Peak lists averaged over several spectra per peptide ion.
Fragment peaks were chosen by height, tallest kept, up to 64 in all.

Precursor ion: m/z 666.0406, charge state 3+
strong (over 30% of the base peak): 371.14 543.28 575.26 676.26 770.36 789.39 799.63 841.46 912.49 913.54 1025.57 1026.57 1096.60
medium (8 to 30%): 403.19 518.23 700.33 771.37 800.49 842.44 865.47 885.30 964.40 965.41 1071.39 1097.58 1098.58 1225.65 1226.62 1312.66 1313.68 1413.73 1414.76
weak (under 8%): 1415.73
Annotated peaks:
  543.28 y5
  770.36 y7 +AR
  841.46 y8 +A
  912.49 y9 +A
  1025.57 y10 +L
  1096.60 y11 +A
  1225.65 y12 +E
  1312.66 y13 +S
  1413.73 y14 +T
  799.63 y16^2+ +AI
  842.44 y8 M+1
  1026.57 y10 M+1
  1097.58 y11 M+1
  1313.68 y13 M+1
  1414.76 y14 M+1
Best hit: GLVEAITSEALAAARPGELK
Match probability: 99%
Mods: none
Formula: C87H150N24O29
Share of listed intensity explained: 55%
Stretches of unproven order: G1-E4, A5-I6, A14-R15, P16-K20

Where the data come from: Sample organism: Zea mays. Fragmentation | HCD. Fragment masses are of low resolution, good to about 0.5 m/z.